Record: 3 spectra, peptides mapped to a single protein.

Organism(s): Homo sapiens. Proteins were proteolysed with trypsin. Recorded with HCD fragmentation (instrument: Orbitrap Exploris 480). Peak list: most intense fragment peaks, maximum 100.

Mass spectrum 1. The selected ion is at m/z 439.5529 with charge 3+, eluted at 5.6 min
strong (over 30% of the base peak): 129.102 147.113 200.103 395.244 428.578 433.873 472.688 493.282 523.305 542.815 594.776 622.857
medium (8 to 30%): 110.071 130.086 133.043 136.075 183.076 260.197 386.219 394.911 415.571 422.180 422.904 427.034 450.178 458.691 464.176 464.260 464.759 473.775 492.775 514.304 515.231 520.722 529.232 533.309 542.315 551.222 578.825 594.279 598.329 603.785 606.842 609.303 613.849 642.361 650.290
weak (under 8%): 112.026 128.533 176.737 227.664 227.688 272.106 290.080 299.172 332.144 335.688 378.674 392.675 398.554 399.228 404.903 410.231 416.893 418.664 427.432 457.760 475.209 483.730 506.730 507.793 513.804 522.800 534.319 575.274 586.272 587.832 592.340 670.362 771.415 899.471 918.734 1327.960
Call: KC(+57.02)EQTHC(+57.02)IIK
ID confidence: very high
Interpreted peaks:
immonium H	110.071
y1-H2O	129.102
y1-NH3	130.086
immonium C(cam)	133.043
y1	147.113
y2	260.197
b2-NH3	272.106
y5^2+	335.688
b6^2+	392.675
parent-NH3^3+	433.873
b7-NH3^2+	464.176
b7^2+	472.688
b8-NH3^2+	520.722
b8^2+	529.232
y4	533.309
y9-NH3^2+	586.272
y9^2+	594.776
y5	670.362
y6	771.415
y7	899.471

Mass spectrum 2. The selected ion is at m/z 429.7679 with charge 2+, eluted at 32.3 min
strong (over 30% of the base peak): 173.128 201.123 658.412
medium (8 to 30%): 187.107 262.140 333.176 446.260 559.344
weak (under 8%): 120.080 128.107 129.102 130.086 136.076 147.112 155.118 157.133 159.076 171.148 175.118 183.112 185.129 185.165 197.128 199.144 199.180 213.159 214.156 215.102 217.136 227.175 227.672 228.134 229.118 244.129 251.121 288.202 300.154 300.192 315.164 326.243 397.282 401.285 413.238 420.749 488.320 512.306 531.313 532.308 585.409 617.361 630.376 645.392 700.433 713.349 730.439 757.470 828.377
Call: TVVLLADK
ID confidence: very high
Interpreted peaks:
y1-H2O	129.102
y1-NH3	130.086
y1	147.112
int LA-CO	157.133
int VV-CO	171.148
a2	173.128
b2-H2O	183.112
int LA	185.129
int VL-CO	185.165
int VV	199.144
int LL-CO	199.180
b2	201.123
int VL	213.159
int LL	227.175
y2-H2O	244.129
y2	262.140
int LAD	300.154
b3	300.192
y3-H2O	315.164
int VLL	326.243
y3	333.176
int VLLA	397.282
int LLAD	413.238
y4	446.260
y5	559.344
y6	658.412

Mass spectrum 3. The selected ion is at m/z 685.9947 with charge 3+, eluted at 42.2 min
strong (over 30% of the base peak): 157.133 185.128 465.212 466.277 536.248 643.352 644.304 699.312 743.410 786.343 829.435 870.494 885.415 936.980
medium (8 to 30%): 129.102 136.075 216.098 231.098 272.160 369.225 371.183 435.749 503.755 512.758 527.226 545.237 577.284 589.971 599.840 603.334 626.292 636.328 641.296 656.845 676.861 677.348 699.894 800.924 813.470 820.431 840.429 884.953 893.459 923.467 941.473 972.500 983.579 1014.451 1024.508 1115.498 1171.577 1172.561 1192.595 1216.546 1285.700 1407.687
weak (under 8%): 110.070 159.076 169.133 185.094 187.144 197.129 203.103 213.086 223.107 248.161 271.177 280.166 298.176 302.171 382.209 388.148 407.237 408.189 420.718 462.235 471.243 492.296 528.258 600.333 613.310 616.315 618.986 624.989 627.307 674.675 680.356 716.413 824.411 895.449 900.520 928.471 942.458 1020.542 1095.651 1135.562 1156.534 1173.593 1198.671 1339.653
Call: VPC(+57.02)STVPVTTEVSYAGC(+57.02)TK
ID confidence: very high
Interpreted peaks:
y1-H2O	129.102
immonium Y	136.075
a2	169.133
b2	197.129
y2	248.161
int TVP-H2O	280.166
int TVP	298.176
int VTT	302.171
y3	408.189
y4	465.212
b5-H2O	527.226
y5	536.248
b5	545.237
a6	616.315
b6-H2O	626.292
b6	644.304
y6	699.312
y7	786.343
b8	840.429
y8	885.415
b9-H2O	923.467
b9	941.473
y9	1014.451
b10-H2O	1024.508
y10	1115.498
b11	1171.577
y11	1216.546
b13-H2O	1339.653
Probable second peptide in the scan: LASQGDSISSQLGPIHPPPR, charge 3, m/z 686.36; its peaks: b2 185.128, b3 272.160, y3 369.225, y4 466.277, y5 603.334, y7 813.470, y8 870.494, y9 983.579, y11 1198.671, y12 1285.700

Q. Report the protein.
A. Mucin-2 (MUC2, Q02817).